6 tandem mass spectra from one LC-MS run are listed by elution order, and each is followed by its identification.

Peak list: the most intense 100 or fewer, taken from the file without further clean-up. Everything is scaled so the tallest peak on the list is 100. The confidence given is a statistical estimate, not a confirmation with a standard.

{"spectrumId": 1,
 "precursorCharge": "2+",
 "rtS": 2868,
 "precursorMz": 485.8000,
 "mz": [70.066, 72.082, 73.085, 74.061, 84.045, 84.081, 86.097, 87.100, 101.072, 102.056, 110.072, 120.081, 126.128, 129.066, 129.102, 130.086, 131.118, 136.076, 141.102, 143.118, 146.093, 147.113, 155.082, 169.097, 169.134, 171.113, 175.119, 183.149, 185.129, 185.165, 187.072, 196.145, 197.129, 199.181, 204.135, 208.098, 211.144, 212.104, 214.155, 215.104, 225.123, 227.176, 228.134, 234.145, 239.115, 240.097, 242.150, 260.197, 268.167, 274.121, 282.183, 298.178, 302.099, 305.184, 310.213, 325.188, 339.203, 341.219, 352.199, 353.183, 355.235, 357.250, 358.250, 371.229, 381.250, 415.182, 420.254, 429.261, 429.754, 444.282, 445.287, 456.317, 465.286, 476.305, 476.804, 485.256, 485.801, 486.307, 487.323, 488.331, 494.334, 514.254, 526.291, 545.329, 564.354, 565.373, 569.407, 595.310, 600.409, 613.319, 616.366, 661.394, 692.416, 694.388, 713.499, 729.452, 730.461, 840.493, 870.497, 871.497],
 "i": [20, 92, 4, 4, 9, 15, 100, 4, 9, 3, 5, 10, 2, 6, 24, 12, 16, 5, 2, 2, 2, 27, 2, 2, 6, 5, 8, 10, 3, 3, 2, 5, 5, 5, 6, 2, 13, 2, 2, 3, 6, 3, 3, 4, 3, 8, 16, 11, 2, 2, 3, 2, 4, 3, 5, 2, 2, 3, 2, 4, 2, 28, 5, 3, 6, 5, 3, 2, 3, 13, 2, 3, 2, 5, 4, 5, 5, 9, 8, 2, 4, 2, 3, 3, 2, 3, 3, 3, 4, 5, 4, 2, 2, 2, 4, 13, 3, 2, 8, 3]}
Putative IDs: {"LQLATPLSK": "99%"}
Matched intensity: 42%
Marked peaks: 70.066 imm(P) | 74.061 imm(T) | 84.045 imm(Q-NH3) | 84.081 imm(K-NH3) | 86.097 imm(L/I) | 87.100 imm(L/I) isotope | 101.072 imm(Q) | 129.102 y1-H2O | 130.086 y1-NH3 | 147.113 y1 | 214.155 a2 | 225.123 b2-NH3 | 234.145 y2 | 242.150 b2 | 298.178 int PLS | 355.235 b3 | 420.254 y8-H2O 2+ | 429.261 y8 2+ | 444.282 y4 | 445.287 y4 isotope | 485.801 p 2+ | 545.329 y5 | 616.366 y6 | 729.452 y7 | 730.461 y7 isotope

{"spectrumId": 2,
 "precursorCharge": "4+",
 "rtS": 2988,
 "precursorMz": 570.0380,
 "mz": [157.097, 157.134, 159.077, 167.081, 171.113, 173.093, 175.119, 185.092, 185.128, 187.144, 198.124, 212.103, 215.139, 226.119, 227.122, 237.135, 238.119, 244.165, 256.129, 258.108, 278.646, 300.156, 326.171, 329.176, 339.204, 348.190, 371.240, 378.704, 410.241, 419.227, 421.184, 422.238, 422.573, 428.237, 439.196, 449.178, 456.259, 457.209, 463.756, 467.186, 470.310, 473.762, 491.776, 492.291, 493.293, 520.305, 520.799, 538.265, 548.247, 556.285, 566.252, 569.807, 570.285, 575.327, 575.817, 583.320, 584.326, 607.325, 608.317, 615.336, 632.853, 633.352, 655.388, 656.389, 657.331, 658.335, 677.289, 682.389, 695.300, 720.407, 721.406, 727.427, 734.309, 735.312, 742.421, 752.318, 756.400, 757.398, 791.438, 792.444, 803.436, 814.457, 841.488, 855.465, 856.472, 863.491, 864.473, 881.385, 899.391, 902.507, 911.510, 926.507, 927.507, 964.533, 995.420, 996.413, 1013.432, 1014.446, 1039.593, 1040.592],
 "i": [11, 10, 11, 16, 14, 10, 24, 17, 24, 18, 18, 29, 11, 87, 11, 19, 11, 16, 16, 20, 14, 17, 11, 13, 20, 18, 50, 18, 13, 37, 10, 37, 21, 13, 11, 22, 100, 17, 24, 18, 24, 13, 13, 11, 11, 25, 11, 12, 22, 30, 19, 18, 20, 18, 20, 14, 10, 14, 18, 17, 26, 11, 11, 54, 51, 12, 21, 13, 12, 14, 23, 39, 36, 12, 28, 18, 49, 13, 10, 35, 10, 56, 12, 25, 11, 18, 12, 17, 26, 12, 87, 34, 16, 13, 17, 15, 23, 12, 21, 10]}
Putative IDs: {"EAEHVEGFNPQLAVVTHAGGSK": "99%"}
Matched intensity: 40%
Marked peaks: 173.093 a2 | 278.646 y6 2+ | 339.204 int PQL | 348.190 y4 | 378.704 y8 2+ | 410.241 int PQLA | 419.227 y5 | 422.238 y13 3+ | 422.573 y13 3+ isotope | 428.237 y9 2+ | 439.196 a4 | 449.178 b4-H2O | 463.756 y10 2+ | 467.186 b4 | 538.265 a5 | 548.247 b5-H2O | 556.285 y6 | 566.252 b5 | 575.327 y12-H2O 2+ | 575.817 y12-NH3 2+ | 632.853 y13 2+ | 633.352 y13 2+ isotope | 657.331 y7 | 658.335 y7 isotope | 677.289 b6-H2O | 695.300 b6 | 734.309 b7-H2O | 735.312 b7-H2O isotope | 752.318 b7 | 756.400 y8 | 757.398 y8 isotope | 855.465 y9 | 856.472 y9 isotope | 881.385 b8-H2O | 899.391 b8 | 926.507 y10 | 927.507 y10 isotope | 995.420 b9-H2O | 1013.432 b9 | 1039.593 y11 | 1040.592 y11 isotope
Likely co-fragmented peptide: DALVSNIPVGR/2 at m/z 570.82, with 175.119 y1 | 300.156 b3 | 655.388 y6 | 742.421 y7 | 841.488 y8

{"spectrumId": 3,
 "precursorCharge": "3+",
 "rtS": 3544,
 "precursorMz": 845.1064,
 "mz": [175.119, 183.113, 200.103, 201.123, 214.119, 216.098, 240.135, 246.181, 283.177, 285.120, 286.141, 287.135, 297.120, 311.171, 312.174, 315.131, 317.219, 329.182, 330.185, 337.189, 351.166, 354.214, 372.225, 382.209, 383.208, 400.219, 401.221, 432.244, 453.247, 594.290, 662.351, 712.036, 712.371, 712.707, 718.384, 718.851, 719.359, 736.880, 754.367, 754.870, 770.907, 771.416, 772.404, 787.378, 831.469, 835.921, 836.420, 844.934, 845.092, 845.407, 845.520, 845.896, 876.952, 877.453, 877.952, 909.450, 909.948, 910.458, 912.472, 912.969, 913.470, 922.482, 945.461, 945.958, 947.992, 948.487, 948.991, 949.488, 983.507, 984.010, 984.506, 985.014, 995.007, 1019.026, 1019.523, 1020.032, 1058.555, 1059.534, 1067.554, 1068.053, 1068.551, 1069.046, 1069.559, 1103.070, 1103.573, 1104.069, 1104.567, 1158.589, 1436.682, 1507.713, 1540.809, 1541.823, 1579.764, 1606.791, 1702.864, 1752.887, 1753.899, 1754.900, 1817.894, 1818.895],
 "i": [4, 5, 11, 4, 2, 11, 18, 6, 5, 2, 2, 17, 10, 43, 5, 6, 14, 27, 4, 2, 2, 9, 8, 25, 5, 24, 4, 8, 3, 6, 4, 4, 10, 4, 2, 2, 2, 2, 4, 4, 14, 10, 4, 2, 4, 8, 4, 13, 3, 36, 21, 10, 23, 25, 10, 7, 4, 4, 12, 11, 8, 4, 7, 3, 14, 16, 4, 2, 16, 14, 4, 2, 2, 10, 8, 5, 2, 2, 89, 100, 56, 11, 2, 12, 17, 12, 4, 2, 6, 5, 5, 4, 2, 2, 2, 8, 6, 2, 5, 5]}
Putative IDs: {"LSQAPAAAAPDAPRPLSQEMVDAVK": "99%"}
Matched intensity: 76%
Marked peaks: 183.113 b2-H2O | 200.103 int QA | 201.123 b2 | 214.119 int AAA | 216.098 int SQ | 240.135 int APA | 246.181 y2 | 286.141 int VDA | 287.135 int SQA | 311.171 b3-H2O | 312.174 b3-H2O isotope | 317.219 y3 | 329.182 b3 | 330.185 b3 isotope | 372.225 a4 | 382.209 b4-H2O | 400.219 b4 | 401.221 b4 isotope | 432.244 y4 | 662.351 y6 | 770.907 y14 2+ | 771.416 y14 2+ isotope | 876.952 y16 2+ | 877.453 y16 2+ isotope | 877.952 y16 2+ 2nd isotope | 912.472 y17 2+ | 912.969 y17 2+ isotope | 913.470 y17 2+ 2nd isotope | 947.992 y18 2+ | 948.487 y18 2+ isotope | 948.991 y18 2+ 2nd isotope | 949.488 y18 2+ 3rd isotope | 983.507 y19 2+ | 984.010 y19 2+ isotope | 984.506 y19 2+ 2nd isotope | 985.014 y19 2+ 3rd isotope | 1019.026 y20 2+ | 1019.523 y20 2+ isotope | 1020.032 y20 2+ 2nd isotope | 1058.555 y21-H2O 2+ | 1067.554 y21 2+ | 1068.053 y21 2+ isotope | 1068.551 y21 2+ 2nd isotope | 1069.046 y21 2+ 3rd isotope | 1103.070 y22 2+ | 1103.573 y22 2+ isotope | 1104.069 y22 2+ 2nd isotope | 1104.567 y22 2+ 3rd isotope | 1158.589 y23-NH3 2+ | 1540.809 y14 | 1541.823 y14 isotope | 1752.887 y16 | 1753.899 y16 isotope | 1754.900 y16 2nd isotope

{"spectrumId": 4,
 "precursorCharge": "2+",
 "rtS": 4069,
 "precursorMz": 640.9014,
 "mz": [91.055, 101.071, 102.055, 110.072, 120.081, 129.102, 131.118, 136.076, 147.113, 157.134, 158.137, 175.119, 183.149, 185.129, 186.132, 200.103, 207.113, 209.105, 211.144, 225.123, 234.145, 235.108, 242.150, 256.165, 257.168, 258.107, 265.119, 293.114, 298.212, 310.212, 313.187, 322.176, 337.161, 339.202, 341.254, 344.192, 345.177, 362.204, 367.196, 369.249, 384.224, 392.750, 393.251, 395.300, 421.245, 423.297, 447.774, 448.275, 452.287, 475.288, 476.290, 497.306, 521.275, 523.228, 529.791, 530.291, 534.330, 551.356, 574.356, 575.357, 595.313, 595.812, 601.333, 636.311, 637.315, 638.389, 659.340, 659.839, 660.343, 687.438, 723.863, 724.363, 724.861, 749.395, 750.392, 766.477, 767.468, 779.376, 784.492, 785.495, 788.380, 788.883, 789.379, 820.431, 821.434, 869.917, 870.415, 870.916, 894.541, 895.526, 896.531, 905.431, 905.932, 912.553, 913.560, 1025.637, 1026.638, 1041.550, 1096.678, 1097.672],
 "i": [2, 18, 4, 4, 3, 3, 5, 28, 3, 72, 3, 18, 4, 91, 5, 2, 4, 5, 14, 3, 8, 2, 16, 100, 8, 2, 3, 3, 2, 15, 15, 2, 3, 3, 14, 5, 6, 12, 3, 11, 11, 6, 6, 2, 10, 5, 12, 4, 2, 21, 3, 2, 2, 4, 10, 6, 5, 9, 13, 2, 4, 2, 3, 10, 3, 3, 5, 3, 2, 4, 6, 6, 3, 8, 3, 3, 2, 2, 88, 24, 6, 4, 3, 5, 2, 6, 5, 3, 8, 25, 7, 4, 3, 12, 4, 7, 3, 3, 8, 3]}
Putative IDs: {"ALAIQPIVLQSK": "99%"}
Matched intensity: 73%
Marked peaks: 101.071 imm(Q) | 129.102 y1-H2O | 147.113 y1 | 157.134 a2 | 158.137 a2 isotope | 183.149 int PI-CO | 185.129 b2 | 186.132 b2 isotope | 211.144 int PI | 234.145 y2 | 242.150 int IQ | 256.165 b3 | 257.168 b3 isotope | 298.212 int LAI | 310.212 int PIV | 313.187 int AIQ | 339.202 int IQP | 341.254 a4 | 344.192 y3-H2O | 345.177 y3-NH3 | 362.204 y3 | 369.249 b4 | 392.750 y7 2+ | 423.297 int PIVL | 447.774 y8-H2O 2+ | 448.275 y8-H2O 2+ isotope | 452.287 int IQPI | 475.288 y4 | 476.290 y4 isotope | 497.306 b5 | 551.356 int PIVLQ | 574.356 y5 | 575.357 y5 isotope | 638.389 int PIVLQS | 687.438 y6 | 766.477 y7-H2O | 767.468 y7-NH3 | 784.492 y7 | 785.495 y7 isotope | 894.541 y8-H2O | 895.526 y8-NH3 | 896.531 y8-NH3 isotope | 912.553 y8 | 913.560 y8 isotope | 1025.637 y9 | 1026.638 y9 isotope | 1096.678 y10 | 1097.672 y10 isotope
Likely co-fragmented peptide: AHQGELLAYEEQMPGRFPTLDR/4 at m/z 640.32, with 175.119 y1 | 209.105 b2 | 337.161 b3 | 523.228 b5 | 601.333 y5 | 636.311 b6 | 749.395 b7 | 820.431 b8

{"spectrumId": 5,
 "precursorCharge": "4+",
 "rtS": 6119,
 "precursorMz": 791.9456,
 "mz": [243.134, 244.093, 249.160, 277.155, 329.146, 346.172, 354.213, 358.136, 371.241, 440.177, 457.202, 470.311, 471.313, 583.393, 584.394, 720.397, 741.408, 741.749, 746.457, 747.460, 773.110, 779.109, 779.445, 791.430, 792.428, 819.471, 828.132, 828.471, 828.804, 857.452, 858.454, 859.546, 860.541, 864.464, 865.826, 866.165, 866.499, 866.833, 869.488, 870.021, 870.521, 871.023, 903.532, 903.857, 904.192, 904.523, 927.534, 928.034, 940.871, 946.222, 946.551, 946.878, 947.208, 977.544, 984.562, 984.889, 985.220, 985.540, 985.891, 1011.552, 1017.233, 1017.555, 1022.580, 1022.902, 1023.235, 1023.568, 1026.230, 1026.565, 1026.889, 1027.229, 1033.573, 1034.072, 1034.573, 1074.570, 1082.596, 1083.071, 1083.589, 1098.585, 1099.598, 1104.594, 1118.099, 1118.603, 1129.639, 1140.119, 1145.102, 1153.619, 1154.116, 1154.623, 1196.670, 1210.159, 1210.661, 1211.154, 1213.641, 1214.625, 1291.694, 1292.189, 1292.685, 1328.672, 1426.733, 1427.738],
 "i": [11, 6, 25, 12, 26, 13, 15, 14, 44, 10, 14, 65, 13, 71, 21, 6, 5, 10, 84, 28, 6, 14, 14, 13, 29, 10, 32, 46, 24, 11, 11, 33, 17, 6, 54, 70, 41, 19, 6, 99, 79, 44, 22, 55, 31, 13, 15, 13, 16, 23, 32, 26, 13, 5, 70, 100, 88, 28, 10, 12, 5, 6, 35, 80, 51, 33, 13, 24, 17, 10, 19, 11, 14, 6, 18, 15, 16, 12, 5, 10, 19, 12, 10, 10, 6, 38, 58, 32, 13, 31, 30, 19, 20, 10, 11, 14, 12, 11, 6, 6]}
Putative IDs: {"VNDQLLFLRPDDTRPVGLNAALYIVPVR": "99%"}
Matched intensity: 73%
Marked peaks: 244.093 int DQ | 249.160 int LY-CO | 277.155 int LY | 329.146 b3 | 354.213 y3-NH3 | 358.136 int NDQ | 371.241 y3 | 440.177 b4-NH3 | 457.202 b4 | 470.311 y4 | 471.313 y4 isotope | 583.393 y5 | 584.394 y5 isotope | 741.408 y20 3+ | 741.749 y20 3+ isotope | 746.457 y6 | 747.460 y6 isotope | 779.109 y21 3+ | 779.445 y21 3+ isotope | 828.132 y22 3+ | 828.471 y22 3+ isotope | 828.804 y22 3+ 2nd isotope | 859.546 y7 | 865.826 y23 3+ | 866.165 y23 3+ isotope | 866.499 y23 3+ 2nd isotope | 866.833 y23 3+ 3rd isotope | 870.021 y16 2+ | 870.521 y16 2+ isotope | 871.023 y16 2+ 2nd isotope | 903.532 y24 3+ | 927.534 y17 2+ | 928.034 y17 2+ isotope | 946.222 y25 3+ | 946.551 y25 3+ isotope | 946.878 y25 3+ 2nd isotope | 947.208 y25 3+ 3rd isotope | 984.562 y26 3+ | 984.889 y26 3+ isotope | 985.220 y26 3+ 2nd isotope | 1022.580 y27 3+ | 1033.573 y19 2+ | 1034.072 y19 2+ isotope | 1034.573 y19 2+ 2nd isotope | 1082.596 b19 2+ | 1118.099 b20 2+ | 1118.603 b20 2+ isotope | 1145.102 b21-NH3 2+ | 1153.619 b21 2+ | 1154.116 b21 2+ isotope | 1154.623 b21 2+ 2nd isotope | 1196.670 b10 | 1210.159 b22 2+ | 1210.661 b22 2+ isotope | 1211.154 b22 2+ 2nd isotope | 1291.694 b23 2+ | 1292.189 b23 2+ isotope | 1292.685 b23 2+ 2nd isotope | 1426.733 b12 | 1427.738 b12 isotope

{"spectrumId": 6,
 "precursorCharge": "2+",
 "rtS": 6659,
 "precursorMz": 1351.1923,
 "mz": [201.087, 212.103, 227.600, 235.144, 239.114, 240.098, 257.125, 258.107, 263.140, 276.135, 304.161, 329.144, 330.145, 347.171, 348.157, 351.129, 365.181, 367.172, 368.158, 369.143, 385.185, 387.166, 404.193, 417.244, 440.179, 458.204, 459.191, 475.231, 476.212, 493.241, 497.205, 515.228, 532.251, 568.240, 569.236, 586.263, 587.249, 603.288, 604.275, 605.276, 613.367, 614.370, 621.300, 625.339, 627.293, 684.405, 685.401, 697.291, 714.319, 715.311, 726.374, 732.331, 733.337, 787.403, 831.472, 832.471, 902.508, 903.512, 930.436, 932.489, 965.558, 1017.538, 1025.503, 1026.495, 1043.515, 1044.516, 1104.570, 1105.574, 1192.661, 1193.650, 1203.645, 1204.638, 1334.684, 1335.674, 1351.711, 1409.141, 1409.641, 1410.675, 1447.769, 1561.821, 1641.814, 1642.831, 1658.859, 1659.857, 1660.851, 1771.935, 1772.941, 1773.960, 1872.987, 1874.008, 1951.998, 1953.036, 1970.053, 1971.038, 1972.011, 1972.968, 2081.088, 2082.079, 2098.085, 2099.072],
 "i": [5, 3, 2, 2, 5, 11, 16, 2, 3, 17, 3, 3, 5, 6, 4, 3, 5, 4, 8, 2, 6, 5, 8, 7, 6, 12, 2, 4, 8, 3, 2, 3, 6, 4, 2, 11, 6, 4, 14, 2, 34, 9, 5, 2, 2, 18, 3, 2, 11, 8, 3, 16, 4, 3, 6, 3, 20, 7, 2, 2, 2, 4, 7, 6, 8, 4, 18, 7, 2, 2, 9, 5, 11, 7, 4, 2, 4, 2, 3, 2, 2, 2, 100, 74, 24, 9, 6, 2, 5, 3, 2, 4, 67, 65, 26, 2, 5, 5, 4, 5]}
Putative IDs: {"EAFQQQPTLPNLMVSDAFAPVLER": "99%"}
Matched intensity: 75%
Marked peaks: 201.087 b2 | 212.103 int PN | 257.125 int QQ | 276.135 int FQ | 304.161 y2 | 330.145 b3-H2O | 347.171 int AFQ | 348.157 b3 | 385.185 int QQQ | 404.193 int FQQ | 417.244 y3 | 458.204 b4-H2O | 459.191 b4-NH3 | 475.231 int AFQQ | 476.212 b4 | 532.251 int FQQQ | 586.263 b5-H2O | 587.249 b5-NH3 | 604.275 b5 | 605.276 b5 isotope | 613.367 y5 | 614.370 y5 isotope | 684.405 y6 | 714.319 b6-H2O | 715.311 b6-NH3 | 732.331 b6 | 733.337 b6 isotope | 831.472 y7 | 832.471 y7 isotope | 902.508 y8 | 903.512 y8 isotope | 930.436 b8 | 1017.538 y9 | 1025.503 b9-H2O | 1043.515 b9 | 1044.516 b9 isotope | 1104.570 y10 | 1105.574 y10 isotope | 1203.645 y11 | 1204.638 y11 isotope | 1334.684 y12 | 1447.769 y13 | 1561.821 y14 | 1641.814 y15-NH3 | 1642.831 y15-NH3 isotope | 1658.859 y15 | 1659.857 y15 isotope | 1660.851 y15 2nd isotope | 1771.935 y16 | 1772.941 y16 isotope | 1872.987 y17 | 1953.036 y18-NH3 | 1970.053 y18 | 2081.088 y19-NH3 | 2082.079 y19-NH3 isotope | 2098.085 y19 | 2099.072 y19 isotope

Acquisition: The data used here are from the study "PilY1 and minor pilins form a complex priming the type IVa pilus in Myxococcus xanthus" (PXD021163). The sample was prepared from Myxococcus xanthus DK 1622. Cells lysed in 2% SLS at 95 °C, reduced (TCEP), alkylated (iodoacetamide), acetone precipitated, trypsin digested, C18 desalted; nanoLC C18 120 min gradient on Q Exactive Plus, data-dependent MS/MS, label-free quantification (iBAQ). Conditions of this sample: strain: DK1622 derivative. Proteins were subjected to digestion with trypsin.